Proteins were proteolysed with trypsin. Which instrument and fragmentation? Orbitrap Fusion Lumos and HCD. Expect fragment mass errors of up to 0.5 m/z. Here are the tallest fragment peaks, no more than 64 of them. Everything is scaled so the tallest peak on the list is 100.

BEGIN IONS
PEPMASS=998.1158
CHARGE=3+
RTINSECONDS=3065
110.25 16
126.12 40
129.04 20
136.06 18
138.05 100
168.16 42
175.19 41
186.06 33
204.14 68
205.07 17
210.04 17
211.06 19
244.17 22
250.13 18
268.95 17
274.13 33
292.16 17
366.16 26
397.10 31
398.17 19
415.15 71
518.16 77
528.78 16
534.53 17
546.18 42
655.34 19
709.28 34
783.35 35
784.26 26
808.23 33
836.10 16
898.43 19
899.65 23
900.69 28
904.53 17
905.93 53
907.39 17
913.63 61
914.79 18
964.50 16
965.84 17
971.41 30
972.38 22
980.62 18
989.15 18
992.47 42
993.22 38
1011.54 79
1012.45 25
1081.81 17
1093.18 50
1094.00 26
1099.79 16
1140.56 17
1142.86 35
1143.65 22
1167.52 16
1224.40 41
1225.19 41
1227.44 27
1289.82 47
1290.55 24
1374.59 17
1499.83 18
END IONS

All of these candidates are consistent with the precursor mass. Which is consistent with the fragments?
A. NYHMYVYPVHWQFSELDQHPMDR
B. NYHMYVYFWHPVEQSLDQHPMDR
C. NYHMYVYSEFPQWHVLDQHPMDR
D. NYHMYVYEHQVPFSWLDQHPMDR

Final answer: A, NYHMYVYPVHWQFSELDQHPMDR.

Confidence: 99%
Peaks accounted for: 175.19 is y(1) | 211.06 is y(3)²⁺ | 518.16 is y(4) | 655.34 is y(5) | 783.35 is y(6) | 898.43 is y(7) | 1140.56 is y(9) | 1227.44 is y(10) | 1374.59 is y(11) | 913.63 is y(14)²⁺ | 1093.18 is y(17)²⁺ | 1142.86 is y(18)²⁺ | 1224.40 is y(19)²⁺ | 1289.82 is y(20)²⁺ | 905.93 is y(21)³⁺ | 415.15 is b(3) | 546.18 is b(4) | 709.28 is b(5) | 808.23 is b(6) | 971.41 is b(7) | 1167.52 is b(9) | 836.10 is y(13)-H2O²⁺ | 904.53 is y(14)-H2O²⁺ | 250.13 is a(2) | 1011.54 is y(8) or y(16)²⁺ | 992.47 is prec-H2O³⁺ | 136.06 is immonium Y | 972.38 is b(7) M+1